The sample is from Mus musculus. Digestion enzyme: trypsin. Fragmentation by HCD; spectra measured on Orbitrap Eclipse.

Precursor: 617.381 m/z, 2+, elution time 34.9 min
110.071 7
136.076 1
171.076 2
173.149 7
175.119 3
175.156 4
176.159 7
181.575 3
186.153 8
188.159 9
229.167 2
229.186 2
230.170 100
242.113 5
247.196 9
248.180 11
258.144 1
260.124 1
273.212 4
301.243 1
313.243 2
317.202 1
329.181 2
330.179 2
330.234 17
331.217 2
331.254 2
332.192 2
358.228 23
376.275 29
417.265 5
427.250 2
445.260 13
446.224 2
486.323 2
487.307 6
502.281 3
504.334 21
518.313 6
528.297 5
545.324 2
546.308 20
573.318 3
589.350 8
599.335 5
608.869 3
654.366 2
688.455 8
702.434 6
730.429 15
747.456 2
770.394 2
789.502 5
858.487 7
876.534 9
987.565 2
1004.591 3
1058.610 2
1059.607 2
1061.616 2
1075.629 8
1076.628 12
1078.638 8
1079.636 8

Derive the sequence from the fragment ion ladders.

For precursor m/z 617.381 and charge 2+: neutral mass 1232.747 Da.

y ladder, read from the C-terminal end, beginning with water plus a proton (19.018):
y1 376.275: +357.257 = K(+229.16)
y2 504.334: +128.059 = Q
y4 688.455: +184.121 = possibly A + L/I (order not shown)
y5 789.502: +101.047 = T
y6 876.534: +87.032 = S
MH+ - last y ion: 357.22 = Q with the terminal +229.16

Reading from the N-terminal end, the b series starts at a proton (1.007):
b1 358.228: +357.221 = Q with the terminal +229.16
b2 445.260: +87.032 = S
b3 546.308: +101.048 = T
b5 730.429: +184.121 = possibly A + L/I (order not shown)
b6 858.487: +128.058 = Q
MH+ - H2O - last b ion: 357.26 = K(+229.16)

Sequence with mass gaps: [TMT6plex]-QST[184.121]QK[TMT6plex].

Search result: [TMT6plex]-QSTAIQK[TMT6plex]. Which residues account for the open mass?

AI weighs 184.121, for the gap of 184.121.
The peptide's calculated mass is 1232.749 Da.

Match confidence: highly likely, 95%
Peak labels: y1+ at 376.275; y2+ at 504.334; y4+ at 688.455; y5+ at 789.502; y6+ at 876.534; b1+ at 358.228; b2+ at 445.260; b3+ at 546.308; b5+ at 730.429; b6+ at 858.487; y2-H2O+ at 486.323; y2-NH3+ at 487.307; b2-H2O+ at 427.250; b3-H2O+ at 528.297; b4-H2O+ at 599.335; a1+ at 330.234; a2+ at 417.265; a3+ at 518.313; a5+ at 702.434; parent-NH3++ at 608.869; STA-H2O internal at 242.113; STA internal at 260.124; whole tag at 230.170